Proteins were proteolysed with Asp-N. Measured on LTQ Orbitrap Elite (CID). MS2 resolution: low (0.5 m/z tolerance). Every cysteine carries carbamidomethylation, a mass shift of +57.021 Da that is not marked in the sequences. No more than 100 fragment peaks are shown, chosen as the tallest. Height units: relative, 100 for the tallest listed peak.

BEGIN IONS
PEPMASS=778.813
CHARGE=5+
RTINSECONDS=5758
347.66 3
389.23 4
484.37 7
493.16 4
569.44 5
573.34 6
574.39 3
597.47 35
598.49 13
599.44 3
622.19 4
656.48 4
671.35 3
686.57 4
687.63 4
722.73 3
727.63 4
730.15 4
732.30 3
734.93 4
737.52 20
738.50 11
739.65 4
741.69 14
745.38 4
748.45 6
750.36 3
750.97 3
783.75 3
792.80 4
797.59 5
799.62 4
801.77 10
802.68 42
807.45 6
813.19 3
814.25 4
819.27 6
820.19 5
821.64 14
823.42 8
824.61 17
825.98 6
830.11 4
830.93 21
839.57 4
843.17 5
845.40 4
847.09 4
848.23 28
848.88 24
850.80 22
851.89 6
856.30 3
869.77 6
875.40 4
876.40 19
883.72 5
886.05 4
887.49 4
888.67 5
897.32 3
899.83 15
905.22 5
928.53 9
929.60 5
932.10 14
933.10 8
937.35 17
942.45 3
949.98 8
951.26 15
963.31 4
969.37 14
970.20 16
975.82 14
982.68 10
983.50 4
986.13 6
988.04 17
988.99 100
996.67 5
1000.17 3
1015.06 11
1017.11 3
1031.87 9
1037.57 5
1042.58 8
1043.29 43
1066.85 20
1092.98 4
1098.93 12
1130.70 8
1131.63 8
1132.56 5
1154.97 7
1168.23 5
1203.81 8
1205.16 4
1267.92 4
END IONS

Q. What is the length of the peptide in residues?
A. The peptide is 34 residues long.

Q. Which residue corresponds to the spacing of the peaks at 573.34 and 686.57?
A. With a residue mass of 113.08, leucine or isoleucine (L/I) matches the gap of 113.23.

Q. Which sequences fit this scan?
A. DRVLLPAYGGSNIKVGEEEYSLYRDHELLAIIKE, probability 0.99

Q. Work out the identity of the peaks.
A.
- 802.68: y20 3+
- 597.47: b5
- 850.80: y14 2+
- 737.52: a7
- 932.10: y15 2+
- 969.37: y25 3+
- 598.49: b5 isotope
- 1098.93: y29 3+
- 928.53: y8 or b8
- 1203.81: y20 2+
- 1042.58: b10
- 573.34: y5
- 389.23: y3
- 799.62: y7
- 686.57: y6

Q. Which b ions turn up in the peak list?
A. b5 and b10.

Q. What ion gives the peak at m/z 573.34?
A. The m/z 573.34 peak is y5, meaning the last 5 residues (AIIKE), charge 1+.

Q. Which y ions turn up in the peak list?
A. y3, y5, y6, y7, y14, y15, y20, y25 and y29.

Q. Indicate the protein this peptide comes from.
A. 10 kDa heat shock protein, mitochondrial (hsp10, O59804), residues 71 to 104.